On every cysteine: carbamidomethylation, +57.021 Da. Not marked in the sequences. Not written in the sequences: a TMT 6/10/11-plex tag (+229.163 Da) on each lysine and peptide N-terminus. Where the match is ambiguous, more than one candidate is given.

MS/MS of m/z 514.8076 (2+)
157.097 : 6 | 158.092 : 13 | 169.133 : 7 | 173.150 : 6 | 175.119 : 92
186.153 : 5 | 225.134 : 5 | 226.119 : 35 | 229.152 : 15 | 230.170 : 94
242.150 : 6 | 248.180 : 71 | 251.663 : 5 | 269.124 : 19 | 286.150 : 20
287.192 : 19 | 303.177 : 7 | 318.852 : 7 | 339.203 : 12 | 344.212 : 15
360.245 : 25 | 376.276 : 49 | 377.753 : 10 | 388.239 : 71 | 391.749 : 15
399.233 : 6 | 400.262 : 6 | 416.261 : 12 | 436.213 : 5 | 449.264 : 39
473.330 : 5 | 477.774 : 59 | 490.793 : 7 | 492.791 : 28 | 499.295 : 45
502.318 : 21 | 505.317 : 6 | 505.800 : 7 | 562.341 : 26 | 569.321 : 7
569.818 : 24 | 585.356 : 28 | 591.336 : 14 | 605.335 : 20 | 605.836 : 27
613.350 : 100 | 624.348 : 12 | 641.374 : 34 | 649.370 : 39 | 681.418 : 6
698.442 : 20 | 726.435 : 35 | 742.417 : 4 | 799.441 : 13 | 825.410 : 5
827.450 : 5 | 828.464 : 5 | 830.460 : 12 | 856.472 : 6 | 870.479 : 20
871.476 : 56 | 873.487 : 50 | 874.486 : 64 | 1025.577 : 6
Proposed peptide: GTPQIQR (prob. 98%)
Modified residues: only the fixed ones
Error: +2.8 ppm
Share of listed intensity explained: 40%
Cleavages seen: 5 of 6
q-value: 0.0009
Protein: Rho GTPase-activating protein 25 (ARHGAP25, P42331)
Protein positions: 334-340
Species: Homo sapiens
Observed mass: 1027.601 Da
Residues the ladder does not order: P3-Q4
Explained peaks:
- b4, 613.350
- intact tag, 230.170
- y1, 175.119
- b2, 388.239
- b5, 726.435
- y5, 641.374
- a4, 585.356
- a2, 360.245
- y2-NH3, 286.150
- a5, 698.442
- b1, 287.192
- y1-NH3, 158.092
- internal-PQI, 339.203
- y3, 416.261
- y5-NH3, 624.348
- y2, 303.177
- precursor-H2O²⁺, 505.800
- y3-NH3, 399.233
- y6, 742.417

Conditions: This sample is of Homo sapiens origin. Experimental condition: material: lung tissue; clinical group: never-smoker lung adenocarcinoma without EGFR or ALK alteration; extract: tryptic peptides, high-pH reversed-phase fraction, global proteome; fraction: 6. The proteins had been digested by trypsin. MS/MS on Q Exactive, fragmentation by HCD.